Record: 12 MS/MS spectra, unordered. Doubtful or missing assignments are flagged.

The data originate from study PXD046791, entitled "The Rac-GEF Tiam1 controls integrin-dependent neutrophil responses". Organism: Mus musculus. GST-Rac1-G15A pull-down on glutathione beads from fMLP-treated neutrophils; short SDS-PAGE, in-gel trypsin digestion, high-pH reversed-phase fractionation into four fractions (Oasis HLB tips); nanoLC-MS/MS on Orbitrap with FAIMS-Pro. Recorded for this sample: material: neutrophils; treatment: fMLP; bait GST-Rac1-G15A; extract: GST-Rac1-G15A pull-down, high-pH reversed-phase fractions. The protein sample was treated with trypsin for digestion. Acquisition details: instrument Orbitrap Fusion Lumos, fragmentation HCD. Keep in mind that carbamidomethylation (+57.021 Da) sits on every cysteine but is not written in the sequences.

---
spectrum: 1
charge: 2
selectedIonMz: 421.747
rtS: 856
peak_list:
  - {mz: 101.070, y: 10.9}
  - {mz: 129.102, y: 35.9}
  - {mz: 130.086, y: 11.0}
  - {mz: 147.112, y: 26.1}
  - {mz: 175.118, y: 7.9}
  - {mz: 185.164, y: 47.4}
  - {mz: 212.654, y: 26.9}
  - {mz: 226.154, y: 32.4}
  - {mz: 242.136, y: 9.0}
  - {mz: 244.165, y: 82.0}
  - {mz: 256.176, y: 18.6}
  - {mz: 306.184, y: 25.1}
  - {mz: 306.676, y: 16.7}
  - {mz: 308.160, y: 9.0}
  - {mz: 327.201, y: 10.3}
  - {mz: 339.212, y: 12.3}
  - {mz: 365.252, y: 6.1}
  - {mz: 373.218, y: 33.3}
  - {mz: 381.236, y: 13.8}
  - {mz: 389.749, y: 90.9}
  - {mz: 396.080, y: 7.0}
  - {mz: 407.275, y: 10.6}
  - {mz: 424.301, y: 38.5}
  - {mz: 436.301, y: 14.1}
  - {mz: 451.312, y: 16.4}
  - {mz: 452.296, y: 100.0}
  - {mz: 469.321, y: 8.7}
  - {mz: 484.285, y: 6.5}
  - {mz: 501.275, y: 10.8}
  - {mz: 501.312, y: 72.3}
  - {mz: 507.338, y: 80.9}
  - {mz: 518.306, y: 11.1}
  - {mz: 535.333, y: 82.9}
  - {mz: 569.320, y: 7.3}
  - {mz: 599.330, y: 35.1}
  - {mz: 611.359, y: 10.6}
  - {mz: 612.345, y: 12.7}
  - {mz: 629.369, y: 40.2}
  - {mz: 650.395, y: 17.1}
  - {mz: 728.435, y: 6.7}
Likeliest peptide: RVT(-18.01)IM(+15.99)PK
Match confidence: 90%
Modified residues: dehydration on T3 and oxidation on M5
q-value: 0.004
Residues whose order the peaks leave open: R1-V2
Peaks accounted for:
y1-H2O 129.102
y1-NH3 130.086
y1 147.112
y2-H2O 226.154
y2 244.165
b2 256.176
y3-CH4SO 327.201
b3 339.212
precursor-CH4SO++ 389.749
a4 424.301
b4 452.296
b5-CH4SO 535.333
b5 599.330

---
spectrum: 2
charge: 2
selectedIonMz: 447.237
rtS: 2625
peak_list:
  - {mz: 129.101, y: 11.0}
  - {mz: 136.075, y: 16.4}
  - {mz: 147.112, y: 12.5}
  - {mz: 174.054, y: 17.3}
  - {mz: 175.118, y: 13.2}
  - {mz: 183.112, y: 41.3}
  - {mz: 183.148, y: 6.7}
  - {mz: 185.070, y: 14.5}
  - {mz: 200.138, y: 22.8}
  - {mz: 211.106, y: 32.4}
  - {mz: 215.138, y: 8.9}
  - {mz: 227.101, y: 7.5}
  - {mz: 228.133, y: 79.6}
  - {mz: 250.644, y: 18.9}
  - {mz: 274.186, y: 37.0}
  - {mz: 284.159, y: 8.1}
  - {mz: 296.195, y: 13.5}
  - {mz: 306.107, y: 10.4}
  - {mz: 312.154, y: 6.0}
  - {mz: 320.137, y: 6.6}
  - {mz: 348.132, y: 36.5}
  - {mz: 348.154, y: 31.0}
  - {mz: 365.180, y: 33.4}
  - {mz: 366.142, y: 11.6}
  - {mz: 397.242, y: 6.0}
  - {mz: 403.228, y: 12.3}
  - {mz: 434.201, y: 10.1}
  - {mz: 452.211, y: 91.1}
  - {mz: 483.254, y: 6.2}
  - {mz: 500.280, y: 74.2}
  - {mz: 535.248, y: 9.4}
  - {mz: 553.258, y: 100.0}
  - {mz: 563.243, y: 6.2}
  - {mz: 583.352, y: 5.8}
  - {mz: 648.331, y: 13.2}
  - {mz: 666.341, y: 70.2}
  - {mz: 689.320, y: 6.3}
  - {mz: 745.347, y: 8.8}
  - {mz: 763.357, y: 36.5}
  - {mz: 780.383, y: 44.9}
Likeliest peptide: LNLTSW(+31.99)K
Match confidence: 90%
Modified residues: dioxidation on W6
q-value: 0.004
Residues whose order the peaks leave open: none
Peaks accounted for:
y1-H2O 129.101
y1 147.112
a2 200.138
b2-NH3 211.106
int(LT) 215.138
b2 228.133
int(SW(+31.99)) 306.107
y2-NH3 348.154
y2 365.180
y3-H2O 434.201
y3 452.211
y4-H2O 535.248
y4 553.258
y5-H2O 648.331
y5 666.341
y6-NH3 763.357
y6 780.383

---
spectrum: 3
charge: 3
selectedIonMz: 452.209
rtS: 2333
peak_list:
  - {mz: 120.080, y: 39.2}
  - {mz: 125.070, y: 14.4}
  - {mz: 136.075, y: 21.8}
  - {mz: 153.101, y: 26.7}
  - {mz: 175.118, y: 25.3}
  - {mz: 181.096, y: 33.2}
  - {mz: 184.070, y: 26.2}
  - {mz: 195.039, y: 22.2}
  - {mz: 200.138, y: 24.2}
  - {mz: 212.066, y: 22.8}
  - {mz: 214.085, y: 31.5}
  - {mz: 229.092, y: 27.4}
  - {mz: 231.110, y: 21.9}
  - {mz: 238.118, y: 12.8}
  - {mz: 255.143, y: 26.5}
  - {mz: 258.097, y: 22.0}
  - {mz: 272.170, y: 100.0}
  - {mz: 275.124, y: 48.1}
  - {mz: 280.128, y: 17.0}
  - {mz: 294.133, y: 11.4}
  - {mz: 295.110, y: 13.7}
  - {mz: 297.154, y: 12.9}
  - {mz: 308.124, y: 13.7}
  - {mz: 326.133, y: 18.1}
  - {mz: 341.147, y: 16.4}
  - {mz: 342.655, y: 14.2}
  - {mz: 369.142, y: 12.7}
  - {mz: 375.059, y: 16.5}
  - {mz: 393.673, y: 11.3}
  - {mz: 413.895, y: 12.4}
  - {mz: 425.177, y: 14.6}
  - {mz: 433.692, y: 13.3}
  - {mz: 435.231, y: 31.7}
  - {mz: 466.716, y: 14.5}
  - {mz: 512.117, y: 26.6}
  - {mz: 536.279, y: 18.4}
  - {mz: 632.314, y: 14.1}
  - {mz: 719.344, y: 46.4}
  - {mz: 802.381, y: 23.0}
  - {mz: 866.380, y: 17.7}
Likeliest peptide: NNIFM(+15.99)S(-18.01)NTYPR
Match confidence: 55%
Runners-up: NNIFM(+15.99)SNT(-18.01)YPR (prob. 20%)
Positional isomers that this scan does not fully resolve.
Peaks accounted for, assuming the first:
immonium F 120.080
immonium Y 136.075
y1 175.118
int(S(-18.01)N) 184.070
b2-NH3 212.066
b2 229.092
y2-NH3 255.143
y2 272.170
int(FM(+15.99)) 295.110
y7-NH3++ 425.177
y7++ 433.692
y3 435.231
y4 536.279
y5-H2O 632.314
y6 719.344
y7-CH4SO 802.381
y7 866.380

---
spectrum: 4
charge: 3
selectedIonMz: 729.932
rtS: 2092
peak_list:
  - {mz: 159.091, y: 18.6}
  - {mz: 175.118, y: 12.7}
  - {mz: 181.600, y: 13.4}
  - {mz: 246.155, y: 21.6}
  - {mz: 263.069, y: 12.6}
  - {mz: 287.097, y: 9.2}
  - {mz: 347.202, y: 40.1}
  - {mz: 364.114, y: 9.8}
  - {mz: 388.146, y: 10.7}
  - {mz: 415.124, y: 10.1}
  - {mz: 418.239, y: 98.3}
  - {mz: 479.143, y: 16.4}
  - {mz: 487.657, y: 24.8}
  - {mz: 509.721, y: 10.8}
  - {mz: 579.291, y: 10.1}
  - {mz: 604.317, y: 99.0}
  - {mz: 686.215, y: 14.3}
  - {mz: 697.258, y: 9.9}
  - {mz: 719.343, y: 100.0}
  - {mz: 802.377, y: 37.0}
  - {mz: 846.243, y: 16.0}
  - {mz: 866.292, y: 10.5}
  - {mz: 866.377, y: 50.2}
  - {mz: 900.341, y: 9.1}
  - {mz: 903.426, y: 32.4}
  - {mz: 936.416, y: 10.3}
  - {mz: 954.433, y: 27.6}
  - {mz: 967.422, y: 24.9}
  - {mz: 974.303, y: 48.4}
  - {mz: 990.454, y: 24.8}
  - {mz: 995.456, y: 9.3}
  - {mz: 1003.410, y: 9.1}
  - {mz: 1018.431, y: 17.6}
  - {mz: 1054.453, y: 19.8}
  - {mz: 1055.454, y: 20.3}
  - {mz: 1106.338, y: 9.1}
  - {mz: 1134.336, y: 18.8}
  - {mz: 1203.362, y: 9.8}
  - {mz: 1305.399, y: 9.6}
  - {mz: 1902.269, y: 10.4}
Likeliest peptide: DGN(+0.98)TCHCQCSTM(+15.99)DWATAR
Match confidence: 55%
Peaks accounted for:
immonium W 159.091
y1 175.118
y2 246.155
int(M(+15.99)D) 263.069
y3 347.202
int(TM(+15.99)D) 364.114
y4 418.239
b8-NH3++ 479.143
b8++ 487.657
y5 604.317
b6 686.215
y6 719.343
y7-CH4SO 802.377
b7 846.243
y7 866.377
y14++ 900.341
y8-CH4SO 903.426
y8 967.422
b8 974.303
y9-CH4SO 990.454
y9 1054.453
y9 M+1 1055.454
a9 1106.338
b9 1134.336
b10-H2O 1203.362

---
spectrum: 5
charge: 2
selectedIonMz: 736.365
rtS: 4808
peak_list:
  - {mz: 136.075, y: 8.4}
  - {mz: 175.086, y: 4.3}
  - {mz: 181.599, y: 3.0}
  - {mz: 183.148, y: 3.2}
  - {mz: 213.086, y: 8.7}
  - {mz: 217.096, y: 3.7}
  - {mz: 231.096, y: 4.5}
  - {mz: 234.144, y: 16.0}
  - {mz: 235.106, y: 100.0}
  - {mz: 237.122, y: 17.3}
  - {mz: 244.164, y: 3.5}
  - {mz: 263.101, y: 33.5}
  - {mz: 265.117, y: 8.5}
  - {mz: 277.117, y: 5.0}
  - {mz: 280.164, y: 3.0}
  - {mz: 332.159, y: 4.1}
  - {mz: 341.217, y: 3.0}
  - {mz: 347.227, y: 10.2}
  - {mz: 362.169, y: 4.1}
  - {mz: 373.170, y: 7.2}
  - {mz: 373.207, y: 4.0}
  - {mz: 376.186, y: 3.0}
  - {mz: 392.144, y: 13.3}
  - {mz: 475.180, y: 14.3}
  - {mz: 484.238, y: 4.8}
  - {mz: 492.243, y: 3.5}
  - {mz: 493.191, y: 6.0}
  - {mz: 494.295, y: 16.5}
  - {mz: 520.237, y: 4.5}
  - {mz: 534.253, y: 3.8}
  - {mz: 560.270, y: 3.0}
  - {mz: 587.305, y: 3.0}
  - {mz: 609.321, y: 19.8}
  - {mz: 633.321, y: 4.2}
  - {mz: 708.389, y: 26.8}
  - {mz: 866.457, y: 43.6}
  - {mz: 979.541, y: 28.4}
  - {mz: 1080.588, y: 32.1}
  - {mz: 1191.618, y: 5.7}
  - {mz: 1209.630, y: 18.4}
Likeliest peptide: DFETLKEDFLSK
Match confidence: 75%
Peaks accounted for:
int(ET-H2O) 213.086
int(ET) 231.096
y2 234.144
a2 235.106
b2 263.101
int(FE) 277.117
y3 347.227
int(KED) 373.170
int(DFL) 376.186
b3 392.144
b4-H2O 475.180
b4 493.191
y4 494.295
int(KEDF) 520.237
y5 609.321
y7 866.457
y8 979.541
y9 1080.588
y10-H2O 1191.618
y10 1209.630

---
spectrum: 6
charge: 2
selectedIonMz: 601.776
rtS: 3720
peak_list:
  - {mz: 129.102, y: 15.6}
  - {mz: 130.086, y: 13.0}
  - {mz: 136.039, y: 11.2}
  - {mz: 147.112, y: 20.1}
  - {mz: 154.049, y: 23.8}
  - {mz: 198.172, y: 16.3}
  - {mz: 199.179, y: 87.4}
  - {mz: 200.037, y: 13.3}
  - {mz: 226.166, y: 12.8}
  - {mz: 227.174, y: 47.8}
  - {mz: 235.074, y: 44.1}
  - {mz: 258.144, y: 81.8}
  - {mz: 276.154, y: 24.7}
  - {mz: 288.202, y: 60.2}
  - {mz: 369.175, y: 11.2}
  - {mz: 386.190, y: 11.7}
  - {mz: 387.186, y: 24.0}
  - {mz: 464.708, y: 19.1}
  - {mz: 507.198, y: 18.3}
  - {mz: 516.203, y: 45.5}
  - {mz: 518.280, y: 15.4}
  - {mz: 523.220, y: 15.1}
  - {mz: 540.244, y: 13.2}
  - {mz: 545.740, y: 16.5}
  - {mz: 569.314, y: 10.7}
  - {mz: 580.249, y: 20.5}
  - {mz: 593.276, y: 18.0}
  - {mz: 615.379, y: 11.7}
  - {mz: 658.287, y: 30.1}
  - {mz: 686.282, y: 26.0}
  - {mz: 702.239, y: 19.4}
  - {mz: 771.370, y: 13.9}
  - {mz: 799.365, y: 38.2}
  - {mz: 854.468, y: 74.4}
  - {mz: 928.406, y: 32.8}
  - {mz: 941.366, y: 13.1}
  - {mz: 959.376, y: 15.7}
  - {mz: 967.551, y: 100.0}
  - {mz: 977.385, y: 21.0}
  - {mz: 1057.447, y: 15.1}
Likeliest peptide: LLLEYLEEK + an iron(III) ion in place of three protons (+52.911 Da) (site open)
Match confidence: 90%
Peaks accounted for:
y1-H2O 129.102
y1-NH3 130.086
y1 147.112
a2 199.179
b2 227.174
y2-H2O 258.144
y2 276.154
y3-H2O 387.186
y4 518.280
precursor-NH3++ 593.276
y7-NH3 959.376

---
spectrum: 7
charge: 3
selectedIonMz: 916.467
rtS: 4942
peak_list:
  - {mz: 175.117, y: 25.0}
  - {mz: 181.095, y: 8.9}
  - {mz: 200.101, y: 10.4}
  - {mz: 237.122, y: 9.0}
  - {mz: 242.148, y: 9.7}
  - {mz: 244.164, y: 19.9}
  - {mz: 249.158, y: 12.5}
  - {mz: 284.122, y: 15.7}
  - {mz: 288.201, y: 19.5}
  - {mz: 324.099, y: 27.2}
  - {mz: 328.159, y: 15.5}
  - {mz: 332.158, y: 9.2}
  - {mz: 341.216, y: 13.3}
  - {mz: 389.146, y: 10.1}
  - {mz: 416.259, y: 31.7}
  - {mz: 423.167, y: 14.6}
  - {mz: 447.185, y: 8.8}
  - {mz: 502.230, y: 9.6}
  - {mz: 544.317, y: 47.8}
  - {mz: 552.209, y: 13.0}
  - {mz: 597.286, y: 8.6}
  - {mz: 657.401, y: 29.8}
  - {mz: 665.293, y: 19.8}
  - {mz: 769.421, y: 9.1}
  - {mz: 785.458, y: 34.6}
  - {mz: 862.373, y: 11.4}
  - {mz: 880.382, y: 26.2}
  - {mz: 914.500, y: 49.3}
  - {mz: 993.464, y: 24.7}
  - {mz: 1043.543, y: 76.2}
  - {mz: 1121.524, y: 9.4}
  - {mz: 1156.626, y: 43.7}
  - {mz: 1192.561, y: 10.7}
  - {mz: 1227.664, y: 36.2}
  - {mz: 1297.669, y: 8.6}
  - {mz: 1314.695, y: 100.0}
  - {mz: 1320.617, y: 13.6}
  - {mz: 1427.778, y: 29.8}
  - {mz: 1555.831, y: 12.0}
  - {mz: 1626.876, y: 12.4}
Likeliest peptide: YCVQ(+0.98)LSQIQAQISALEEQLQQIR
Match confidence: 99%
Modified residues: deamidation on Q4
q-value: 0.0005
Residues whose order the peaks leave open: Y1-C2, S6-Q7
Peaks accounted for:
y1 175.117
int(QA) 200.101
int(QI) 242.148
y2 288.201
b2 324.099
int(QAQ) 328.159
int(CVQ(+0.98)) 389.146
y3 416.259
b3 423.167
int(CVQ(+0.98)L) 502.230
y4 544.317
b4 552.209
y5 657.401
b5 665.293
y13-H2O++ 769.421
y6 785.458
b7-H2O 862.373
b7 880.382
y7 914.500
b8 993.464
y8 1043.543
b9 1121.524
y9 1156.626
b10 1192.561
y10 1227.664
y11-NH3 1297.669
y11 1314.695
b11 1320.617
y12 1427.778
y13 1555.831
y14 1626.876

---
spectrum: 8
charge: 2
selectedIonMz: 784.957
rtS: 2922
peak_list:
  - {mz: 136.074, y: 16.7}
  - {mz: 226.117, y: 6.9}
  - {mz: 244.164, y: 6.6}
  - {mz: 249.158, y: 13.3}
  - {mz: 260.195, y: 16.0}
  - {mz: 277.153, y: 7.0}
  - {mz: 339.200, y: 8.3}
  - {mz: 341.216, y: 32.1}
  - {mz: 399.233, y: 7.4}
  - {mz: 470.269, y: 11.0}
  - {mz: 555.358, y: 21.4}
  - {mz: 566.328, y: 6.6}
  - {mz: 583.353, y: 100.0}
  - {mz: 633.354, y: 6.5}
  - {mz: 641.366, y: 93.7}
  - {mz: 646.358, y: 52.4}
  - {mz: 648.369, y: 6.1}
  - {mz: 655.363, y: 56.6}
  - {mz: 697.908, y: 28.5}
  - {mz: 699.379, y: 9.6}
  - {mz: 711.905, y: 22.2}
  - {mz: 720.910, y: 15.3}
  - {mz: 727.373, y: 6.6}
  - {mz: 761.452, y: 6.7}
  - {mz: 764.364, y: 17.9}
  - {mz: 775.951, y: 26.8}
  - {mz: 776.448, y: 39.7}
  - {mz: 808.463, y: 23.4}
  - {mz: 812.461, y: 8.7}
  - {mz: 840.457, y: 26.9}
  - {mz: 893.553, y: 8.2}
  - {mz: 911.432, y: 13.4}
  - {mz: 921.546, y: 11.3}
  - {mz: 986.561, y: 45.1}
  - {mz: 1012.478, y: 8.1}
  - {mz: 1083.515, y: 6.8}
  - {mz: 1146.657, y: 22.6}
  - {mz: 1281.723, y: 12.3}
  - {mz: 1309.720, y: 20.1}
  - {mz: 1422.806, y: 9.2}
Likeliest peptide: RIEAIPQID(-18.01)KYLK
Match confidence: 85%
Modified residues: dehydration on D9
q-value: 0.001
Residues whose order the peaks leave open: R1-E3, P6-Q7, D9-K10
Peaks accounted for:
immonium Y 136.074
int(PQ) 226.117
int(YL-CO) 249.158
y2 260.195
int(YL) 277.153
int(IPQ) 339.200
b3 399.233
b4 470.269
a5 555.358
b5-NH3 566.328
b5 583.353
y11-H2O++ 641.366
b11-H2O++ 646.358
y5 648.369
b11++ 655.363
y12-H2O++ 697.908
b12++ 711.905
int(PQID(-18.01)KY) 727.373
y6 761.452
precursor-H2O++ 775.951
precursor-NH3++ 776.448
b7 808.463
a8 893.553
b8 921.546
y8 986.561
b10 1146.657
y11-H2O 1281.723
b11 1309.720
b12 1422.806

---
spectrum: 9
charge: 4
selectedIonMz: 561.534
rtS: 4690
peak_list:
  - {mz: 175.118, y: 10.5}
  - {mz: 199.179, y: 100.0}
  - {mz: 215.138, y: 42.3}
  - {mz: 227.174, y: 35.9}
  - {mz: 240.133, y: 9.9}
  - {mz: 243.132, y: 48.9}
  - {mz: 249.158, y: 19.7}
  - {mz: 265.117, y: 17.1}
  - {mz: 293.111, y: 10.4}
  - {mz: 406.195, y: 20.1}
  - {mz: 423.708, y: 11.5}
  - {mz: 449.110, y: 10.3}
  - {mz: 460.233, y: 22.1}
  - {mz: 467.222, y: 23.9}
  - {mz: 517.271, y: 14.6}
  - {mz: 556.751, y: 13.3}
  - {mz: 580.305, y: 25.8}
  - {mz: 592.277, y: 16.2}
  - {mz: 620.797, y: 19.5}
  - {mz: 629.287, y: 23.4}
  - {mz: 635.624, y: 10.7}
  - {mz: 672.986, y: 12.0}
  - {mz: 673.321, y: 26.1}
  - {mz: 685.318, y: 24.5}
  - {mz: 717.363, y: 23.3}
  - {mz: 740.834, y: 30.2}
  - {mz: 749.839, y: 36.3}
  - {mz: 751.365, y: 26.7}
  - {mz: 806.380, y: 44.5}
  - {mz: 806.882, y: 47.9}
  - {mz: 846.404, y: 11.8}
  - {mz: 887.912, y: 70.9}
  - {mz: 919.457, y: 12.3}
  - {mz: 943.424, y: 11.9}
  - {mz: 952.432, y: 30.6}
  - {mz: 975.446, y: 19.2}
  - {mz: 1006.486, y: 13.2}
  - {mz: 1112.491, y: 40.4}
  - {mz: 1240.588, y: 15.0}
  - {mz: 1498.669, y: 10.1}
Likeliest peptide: LLLEYLEEKHEEHLYER
Match confidence: 75%
Peaks accounted for:
y1 175.118
a2 199.179
int(LE-CO) 215.138
b2 227.174
int(LE) 243.132
int(EY-CO) 265.117
int(EY) 293.111
int(LEY) 406.195
y6++ 423.708
y3 467.222
y8++ 556.751
y4 580.305
y13+++ 592.277
y9++ 620.797
y15+++ 672.986
y15+++ M+1 673.321
y10++ 685.318
y5 717.363
y11-H2O++ 740.834
y11++ 749.839
y12++ 806.380
y12++ M+1 806.882
y6 846.404
y13++ 887.912
y14-H2O++ 943.424
y14++ 952.432
y7 975.446
y8 1112.491
y9 1240.588
y11 1498.669

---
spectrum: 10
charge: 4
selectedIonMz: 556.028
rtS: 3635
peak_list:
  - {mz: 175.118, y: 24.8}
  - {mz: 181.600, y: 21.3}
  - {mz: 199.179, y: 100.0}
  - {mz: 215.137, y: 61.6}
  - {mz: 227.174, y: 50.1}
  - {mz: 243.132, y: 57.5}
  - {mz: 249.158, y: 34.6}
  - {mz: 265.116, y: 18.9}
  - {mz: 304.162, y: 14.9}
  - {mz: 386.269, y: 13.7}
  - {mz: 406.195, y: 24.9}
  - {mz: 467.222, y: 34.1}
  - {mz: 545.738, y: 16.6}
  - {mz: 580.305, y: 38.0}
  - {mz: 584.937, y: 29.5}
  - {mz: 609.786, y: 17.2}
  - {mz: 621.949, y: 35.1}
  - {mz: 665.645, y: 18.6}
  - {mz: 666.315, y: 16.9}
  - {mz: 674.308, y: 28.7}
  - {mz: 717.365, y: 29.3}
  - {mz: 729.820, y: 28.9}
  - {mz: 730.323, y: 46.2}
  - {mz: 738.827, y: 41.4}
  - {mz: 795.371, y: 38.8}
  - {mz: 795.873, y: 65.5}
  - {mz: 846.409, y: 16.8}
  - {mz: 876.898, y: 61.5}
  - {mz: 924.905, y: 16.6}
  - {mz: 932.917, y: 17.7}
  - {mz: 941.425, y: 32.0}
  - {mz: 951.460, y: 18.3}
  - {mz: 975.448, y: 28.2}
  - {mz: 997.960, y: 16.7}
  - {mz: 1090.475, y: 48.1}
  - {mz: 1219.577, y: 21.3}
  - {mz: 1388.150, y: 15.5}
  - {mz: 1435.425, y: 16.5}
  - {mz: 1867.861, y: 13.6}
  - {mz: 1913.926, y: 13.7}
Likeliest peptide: LLLEYLEEKDEEHLYER
Match confidence: 75%
Peaks accounted for:
y1 175.118
a2 199.179
int(LE-CO) 215.137
b2 227.174
int(LE) 243.132
y2 304.162
int(LEY) 406.195
y3 467.222
y8++ 545.738
y4 580.305
y13+++ 584.937
y9++ 609.786
y15+++ 665.645
y10++ 674.308
y5 717.365
y11-H2O++ 729.820
y11-NH3++ 730.323
y11++ 738.827
y12++ 795.371
y12++ M+1 795.873
y6 846.409
y13++ 876.898
y14-NH3++ 932.917
y14++ 941.425
y7 975.448
y15++ 997.960
y8 1090.475

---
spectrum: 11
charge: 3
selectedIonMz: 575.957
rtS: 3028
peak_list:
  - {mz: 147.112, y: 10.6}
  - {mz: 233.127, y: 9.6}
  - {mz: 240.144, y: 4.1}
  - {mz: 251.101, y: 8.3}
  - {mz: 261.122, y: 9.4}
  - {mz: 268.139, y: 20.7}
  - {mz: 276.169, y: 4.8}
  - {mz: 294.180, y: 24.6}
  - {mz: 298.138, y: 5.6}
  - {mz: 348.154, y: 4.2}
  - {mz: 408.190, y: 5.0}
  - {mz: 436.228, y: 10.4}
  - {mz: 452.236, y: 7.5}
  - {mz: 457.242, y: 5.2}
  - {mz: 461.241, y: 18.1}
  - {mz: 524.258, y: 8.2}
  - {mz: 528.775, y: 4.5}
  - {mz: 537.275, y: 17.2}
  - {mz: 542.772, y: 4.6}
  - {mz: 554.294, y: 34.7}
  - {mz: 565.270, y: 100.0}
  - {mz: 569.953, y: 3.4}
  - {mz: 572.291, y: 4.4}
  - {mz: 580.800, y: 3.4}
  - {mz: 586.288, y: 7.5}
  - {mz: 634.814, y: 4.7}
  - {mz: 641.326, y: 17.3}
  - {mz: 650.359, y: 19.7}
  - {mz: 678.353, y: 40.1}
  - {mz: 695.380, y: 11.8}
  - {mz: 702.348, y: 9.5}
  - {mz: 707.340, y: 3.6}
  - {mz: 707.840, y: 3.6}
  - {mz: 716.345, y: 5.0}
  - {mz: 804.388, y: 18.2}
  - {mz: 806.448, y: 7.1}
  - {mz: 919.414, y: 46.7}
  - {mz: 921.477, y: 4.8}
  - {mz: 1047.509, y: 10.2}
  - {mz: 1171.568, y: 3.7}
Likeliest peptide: not identified

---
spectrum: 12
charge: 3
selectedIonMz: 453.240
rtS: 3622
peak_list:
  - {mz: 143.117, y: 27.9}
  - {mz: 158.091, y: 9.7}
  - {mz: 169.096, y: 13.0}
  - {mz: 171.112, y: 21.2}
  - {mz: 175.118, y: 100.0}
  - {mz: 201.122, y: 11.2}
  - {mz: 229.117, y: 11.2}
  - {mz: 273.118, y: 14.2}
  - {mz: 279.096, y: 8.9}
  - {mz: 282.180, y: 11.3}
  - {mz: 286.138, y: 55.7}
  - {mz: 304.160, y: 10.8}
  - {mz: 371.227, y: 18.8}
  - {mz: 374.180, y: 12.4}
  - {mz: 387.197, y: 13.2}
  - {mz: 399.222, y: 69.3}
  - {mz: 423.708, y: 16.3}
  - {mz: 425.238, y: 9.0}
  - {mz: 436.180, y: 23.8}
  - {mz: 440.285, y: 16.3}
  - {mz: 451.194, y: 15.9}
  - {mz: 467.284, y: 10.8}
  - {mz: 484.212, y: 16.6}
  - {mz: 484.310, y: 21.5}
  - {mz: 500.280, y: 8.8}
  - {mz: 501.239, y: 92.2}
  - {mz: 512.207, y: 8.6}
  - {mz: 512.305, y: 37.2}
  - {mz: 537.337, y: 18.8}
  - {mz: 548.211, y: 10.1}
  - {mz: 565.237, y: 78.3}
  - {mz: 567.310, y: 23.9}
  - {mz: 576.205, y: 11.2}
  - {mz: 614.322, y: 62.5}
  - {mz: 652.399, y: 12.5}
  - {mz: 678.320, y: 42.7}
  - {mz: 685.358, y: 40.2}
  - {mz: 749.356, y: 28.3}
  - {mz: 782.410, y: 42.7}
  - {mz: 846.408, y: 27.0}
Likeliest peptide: IGLDLPALNM(+15.99)Q(+0.98)R
Match confidence: 99%
Modified residues: oxidation on M10 and deamidation on Q11
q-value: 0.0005
Residues whose order the peaks leave open: I1-G2, L3-D4
Peaks accounted for:
a2 143.117
y1-NH3 158.091
int(PA) 169.096
b2 171.112
y1 175.118
int(LD-CO) 201.122
int(LD) 229.117
int(LPA) 282.180
int(GLD) 286.138
y2 304.160
a4 371.227
y3-CH4SO 387.197
b4 399.222
y7++ 423.708
y3 451.194
a5 484.310
y4-CH4SO 501.239
b5 512.305
y4-NH3 548.211
y4 565.237
y5-CH4SO 614.322
y5 678.320
y6-CH4SO 685.358
y6 749.356
y7-CH4SO 782.410
y7 846.408